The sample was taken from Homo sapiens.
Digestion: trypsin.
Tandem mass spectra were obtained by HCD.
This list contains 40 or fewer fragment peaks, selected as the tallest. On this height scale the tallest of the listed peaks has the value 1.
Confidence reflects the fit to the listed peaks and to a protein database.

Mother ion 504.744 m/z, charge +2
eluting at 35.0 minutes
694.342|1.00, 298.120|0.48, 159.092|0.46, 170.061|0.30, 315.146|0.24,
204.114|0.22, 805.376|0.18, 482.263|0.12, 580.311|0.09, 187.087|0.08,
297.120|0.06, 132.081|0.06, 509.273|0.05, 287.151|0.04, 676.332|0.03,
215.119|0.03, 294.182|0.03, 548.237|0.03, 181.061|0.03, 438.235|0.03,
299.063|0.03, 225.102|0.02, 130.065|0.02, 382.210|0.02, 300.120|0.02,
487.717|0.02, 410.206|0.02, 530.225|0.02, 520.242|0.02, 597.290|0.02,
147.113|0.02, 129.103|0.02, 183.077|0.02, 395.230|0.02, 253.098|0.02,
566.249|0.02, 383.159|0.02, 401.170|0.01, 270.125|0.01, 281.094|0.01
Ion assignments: [(129.103, "y1-H2O+"), (147.113, "y1+"), (159.092, "imm. W"), (287.151, "a2+"), (294.182, "y2+"), (298.120, "b2-NH3+"), (300.120, "internal-PDS"), (315.146, "b2+"), (395.230, "y3+"), (401.170, "internal-PDST"), (482.263, "y4+"), (548.237, "internal-PDSTF"), (597.290, "y5+"), (676.332, "y6-H2O+"), (694.342, "y6+"), (805.376, "y7-NH3+")]
Rank 1: WQPDSTFK
Posterior probability: 0.99
Formula: C47H65N11O14
Calculated mass: 1007.4712 Da
Backbone bonds with an ion: 6 of 7
Protein: Grainyhead-like protein 3 homolog (GRHL3, Q8TE85)
Taxon: Homo sapiens
Order taken from the database: W1-Q2